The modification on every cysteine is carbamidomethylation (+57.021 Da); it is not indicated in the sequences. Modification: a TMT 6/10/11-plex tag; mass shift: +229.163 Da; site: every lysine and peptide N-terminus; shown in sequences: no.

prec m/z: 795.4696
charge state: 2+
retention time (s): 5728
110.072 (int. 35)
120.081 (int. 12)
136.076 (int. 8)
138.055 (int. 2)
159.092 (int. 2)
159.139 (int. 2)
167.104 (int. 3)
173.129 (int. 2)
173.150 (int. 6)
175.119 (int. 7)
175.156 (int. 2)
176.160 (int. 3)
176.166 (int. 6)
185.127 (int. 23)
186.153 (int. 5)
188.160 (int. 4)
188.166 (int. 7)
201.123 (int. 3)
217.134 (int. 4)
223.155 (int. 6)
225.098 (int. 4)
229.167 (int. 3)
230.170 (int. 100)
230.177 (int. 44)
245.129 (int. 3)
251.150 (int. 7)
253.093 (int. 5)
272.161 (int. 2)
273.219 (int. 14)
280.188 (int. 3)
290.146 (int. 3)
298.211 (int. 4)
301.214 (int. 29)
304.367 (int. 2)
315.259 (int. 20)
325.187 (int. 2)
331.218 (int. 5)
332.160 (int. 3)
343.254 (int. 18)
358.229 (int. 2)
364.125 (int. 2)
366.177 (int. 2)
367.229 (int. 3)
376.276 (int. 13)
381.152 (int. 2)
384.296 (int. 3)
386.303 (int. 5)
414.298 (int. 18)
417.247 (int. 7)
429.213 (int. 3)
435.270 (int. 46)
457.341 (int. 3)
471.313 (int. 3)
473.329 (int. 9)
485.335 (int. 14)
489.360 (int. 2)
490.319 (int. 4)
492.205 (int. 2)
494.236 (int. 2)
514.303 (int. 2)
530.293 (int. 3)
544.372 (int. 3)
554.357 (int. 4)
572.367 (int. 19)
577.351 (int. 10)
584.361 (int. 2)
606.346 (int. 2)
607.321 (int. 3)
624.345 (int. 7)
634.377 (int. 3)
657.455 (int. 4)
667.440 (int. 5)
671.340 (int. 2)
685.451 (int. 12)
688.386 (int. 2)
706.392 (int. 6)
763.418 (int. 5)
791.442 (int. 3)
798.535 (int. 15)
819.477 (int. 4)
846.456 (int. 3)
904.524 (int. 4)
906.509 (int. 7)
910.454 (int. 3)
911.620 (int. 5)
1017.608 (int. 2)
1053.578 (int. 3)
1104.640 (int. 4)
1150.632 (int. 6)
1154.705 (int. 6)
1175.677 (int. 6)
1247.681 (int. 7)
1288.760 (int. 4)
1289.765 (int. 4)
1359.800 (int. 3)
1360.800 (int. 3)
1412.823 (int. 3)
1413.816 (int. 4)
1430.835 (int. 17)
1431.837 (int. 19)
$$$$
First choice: IPPFSLESNK (secure, 99%)
Modified residues: only the fixed ones
Chemical formula: C68[13C]8H122N14[15N]2O20
Precursor mass error: +1.0 ppm
Intensity explained: 28%
Backbone bonds with an ion: 9 of 9
Source protein: Polymerase delta-interacting protein 2 (POLDIP2, Q9Y2S7)
Position in protein: 348-357
Taxon: Homo sapiens
Neutral mass: 1588.925 Da
Explained peaks: imm F 120.08 | tag ion 230.17 | a1 315.26 | b1 343.25 | y1 376.28 | y2 490.32 | y3 577.35 | y9^2 624.35 | y4-H2O 688.39 | y4 706.39 | y5 819.48 | y6 906.51 | y7 1053.58 | y8 1150.63 | y9 1247.68

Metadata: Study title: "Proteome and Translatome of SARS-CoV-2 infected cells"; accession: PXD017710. Species: Homo sapiens. Sample conditions: run type: fraction series; material: cells; fraction: 7. Digestion enzyme: trypsin. MS2 spectra: HCD, acquired on Q Exactive HF.